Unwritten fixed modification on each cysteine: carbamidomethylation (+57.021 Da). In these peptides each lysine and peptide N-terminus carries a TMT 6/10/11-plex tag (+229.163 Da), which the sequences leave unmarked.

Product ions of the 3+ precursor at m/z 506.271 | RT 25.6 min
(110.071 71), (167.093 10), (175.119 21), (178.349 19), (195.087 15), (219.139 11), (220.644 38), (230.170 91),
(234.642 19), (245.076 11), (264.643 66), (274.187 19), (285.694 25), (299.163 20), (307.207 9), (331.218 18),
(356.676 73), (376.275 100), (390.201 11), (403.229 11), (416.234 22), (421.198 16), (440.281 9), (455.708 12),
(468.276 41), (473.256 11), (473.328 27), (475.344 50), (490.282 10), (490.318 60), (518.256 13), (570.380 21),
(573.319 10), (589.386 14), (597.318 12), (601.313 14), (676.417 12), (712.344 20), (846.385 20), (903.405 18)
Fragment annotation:
| m/z | ion |
|---|---|
| 376.275 | y1 +K |
| 490.318 | y2 +N |
| 589.386 | y3 +V |
| 676.417 | y4 +S |
| 403.229 | y5^2+ +E |
| 331.218 | b1 +T |
| 468.276 | b2 +H |
| 234.642 | b2^2+ |
| 597.318 | b3 +E |
| 299.163 | b3^2+ |
| 712.344 | b4 +D |
| 356.676 | b4^2+ |
| 421.198 | b5^2+ +E |
| 455.708 | b6-H2O^2+ |
| 440.281 | a2 |
| 245.076 | internal-ED |
| 110.071 | H immonium |
| 230.170 | cleaved tag |
Match: THEDESVNK (prob. 0.99)
PTMs: only the fixed ones | Formula: C58[13C]8H107N15[15N]2O23 | Calculated monoisotopic mass: 1515.7935 Da | Share of listed intensity explained: 57% | Bond coverage: 8 of 8 | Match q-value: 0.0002 | Residues the ladder does not order: none

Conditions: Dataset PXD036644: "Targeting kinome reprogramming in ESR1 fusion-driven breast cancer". Species in the dataset: Homo sapiens and Mus musculus. Sample conditions: material: patient-derived xenograft tumor; clinical group: ER-positive breast cancer; fraction: 05. The protease used was trypsin. MS2 spectra: HCD, acquired on LTQ Orbitrap.